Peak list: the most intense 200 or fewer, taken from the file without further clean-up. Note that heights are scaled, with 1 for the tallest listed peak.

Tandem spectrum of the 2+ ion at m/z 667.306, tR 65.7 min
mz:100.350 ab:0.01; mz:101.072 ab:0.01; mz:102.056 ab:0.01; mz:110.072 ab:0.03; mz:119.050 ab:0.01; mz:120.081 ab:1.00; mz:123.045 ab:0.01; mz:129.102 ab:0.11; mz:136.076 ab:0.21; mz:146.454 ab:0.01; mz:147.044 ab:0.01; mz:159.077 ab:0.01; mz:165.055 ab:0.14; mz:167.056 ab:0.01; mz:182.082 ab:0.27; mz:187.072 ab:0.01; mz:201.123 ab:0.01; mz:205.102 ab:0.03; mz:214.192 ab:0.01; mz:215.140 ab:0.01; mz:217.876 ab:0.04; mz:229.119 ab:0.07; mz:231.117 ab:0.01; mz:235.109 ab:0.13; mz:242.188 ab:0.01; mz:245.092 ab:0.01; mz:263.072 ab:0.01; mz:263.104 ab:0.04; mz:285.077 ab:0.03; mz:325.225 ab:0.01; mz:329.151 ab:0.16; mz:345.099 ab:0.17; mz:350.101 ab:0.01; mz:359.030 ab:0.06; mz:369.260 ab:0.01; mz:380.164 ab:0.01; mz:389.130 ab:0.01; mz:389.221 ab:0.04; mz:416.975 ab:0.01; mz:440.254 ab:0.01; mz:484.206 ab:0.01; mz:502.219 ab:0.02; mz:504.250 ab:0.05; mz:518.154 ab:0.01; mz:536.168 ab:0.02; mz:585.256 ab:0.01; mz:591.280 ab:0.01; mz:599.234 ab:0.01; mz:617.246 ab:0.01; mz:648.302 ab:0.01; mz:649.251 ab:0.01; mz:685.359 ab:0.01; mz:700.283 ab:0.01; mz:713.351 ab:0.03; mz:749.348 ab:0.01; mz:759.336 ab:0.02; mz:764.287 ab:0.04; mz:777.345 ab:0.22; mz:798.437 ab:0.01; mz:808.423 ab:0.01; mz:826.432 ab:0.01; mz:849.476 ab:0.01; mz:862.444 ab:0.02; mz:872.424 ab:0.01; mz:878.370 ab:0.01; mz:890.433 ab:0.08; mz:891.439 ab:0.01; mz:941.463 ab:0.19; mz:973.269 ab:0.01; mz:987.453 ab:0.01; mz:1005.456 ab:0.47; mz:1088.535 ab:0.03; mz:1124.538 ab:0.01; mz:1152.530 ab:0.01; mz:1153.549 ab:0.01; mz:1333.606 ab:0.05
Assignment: KIM[Oxidation]DSGELDFY [99%]
Modified residues: oxidation on M3 | Share of listed intensity explained: 78% | Cleavages seen: 9 of 10 | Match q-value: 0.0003 | Taxon: Homo sapiens | Order taken from the database: K1-I2
Fragment matches: 102.056 (imm E); 120.081 (imm F); 136.076 (imm Y); 159.077 (int. GE-28); 182.082 (y1); 187.072 (int. GE); 201.123 (int. LD-28); 214.192 (a2); 229.119 (int. LD); 235.109 (int. DF-28); 242.188 (b2); 263.072 (int. M[Oxidation]D); 263.104 (int. DF); 325.225 (b3-64); 329.151 (y2); 350.101 (int. M[Oxidation]DS); 389.130 (int. DSGE); 389.221 (b3); 440.254 (b4-64); 504.250 (b4); 591.280 (b5); 648.302 (b6); 713.351 (b7-64); 749.348 (a7); 759.336 (b7-18); 777.345 (b7); 826.432 (b8-64); 872.424 (b8-18); 890.433 (b8); 891.439 (b8+i); 941.463 (b9-64); 987.453 (b9-18); 1005.456 (b9); 1088.535 (b10-64); 1124.538 (a10); 1152.530 (b10); 1333.606 (prec)

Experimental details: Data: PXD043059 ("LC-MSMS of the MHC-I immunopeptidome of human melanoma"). Species of origin: Homo sapiens. Recorded for this sample: extract: MHC class I immunoprecipitated peptides. Was there a digestion step? No, the peptides were measured without protease treatment. The experiment used orbitrap as its mass spectrometer.